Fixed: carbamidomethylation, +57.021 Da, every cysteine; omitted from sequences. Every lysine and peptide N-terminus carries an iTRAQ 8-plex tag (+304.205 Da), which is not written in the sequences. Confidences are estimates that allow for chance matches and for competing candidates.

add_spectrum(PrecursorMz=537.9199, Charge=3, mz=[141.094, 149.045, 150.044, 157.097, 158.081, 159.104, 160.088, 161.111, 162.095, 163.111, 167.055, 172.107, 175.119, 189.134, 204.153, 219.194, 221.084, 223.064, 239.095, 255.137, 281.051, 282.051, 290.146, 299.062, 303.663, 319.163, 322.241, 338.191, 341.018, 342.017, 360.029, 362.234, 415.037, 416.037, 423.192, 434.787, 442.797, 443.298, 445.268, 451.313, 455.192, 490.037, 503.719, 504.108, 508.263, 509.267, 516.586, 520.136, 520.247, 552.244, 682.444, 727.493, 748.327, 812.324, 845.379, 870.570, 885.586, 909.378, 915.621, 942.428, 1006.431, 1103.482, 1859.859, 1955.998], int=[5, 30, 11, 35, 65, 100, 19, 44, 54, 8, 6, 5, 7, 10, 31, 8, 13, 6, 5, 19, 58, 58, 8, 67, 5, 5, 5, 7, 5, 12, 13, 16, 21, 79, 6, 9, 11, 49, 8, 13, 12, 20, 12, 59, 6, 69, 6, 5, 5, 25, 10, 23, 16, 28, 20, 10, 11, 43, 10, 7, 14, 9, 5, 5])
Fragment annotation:
509.267 b2
909.378 y7
812.324 y6
552.244 y9 2+
845.379 y7-CH4SO
362.234 b1
748.327 y6-CH4SO
1006.431 y8
503.719 y8 2+
455.192 y7 2+
1103.482 y9
445.268 b2-CH4SO
290.146 y2
942.428 y8-CH4SO
175.119 y1
423.192 y7-CH4SO 2+
516.586 parent-CH4SO 3+
520.247 y9-CH4SO 2+
Plausible peptides:
1. GM(ox)PPPPYM(ox)DDR 0.95
PTMs: oxidation on M2 and oxidation on M8; Chemical formula: C62[13C]7H106N17[15N]O22S2; Monoisotopic mass: 1610.7376 Da; Backbone bonds with an ion: 7 of 10; Residues whose order the peaks leave open: P6-D9

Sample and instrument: Sampled organism(s): Phaeodactylum tricornutum. Conditions of this sample: material: cells; fraction: fraction 2. Acquired on LTQ Orbitrap Velos.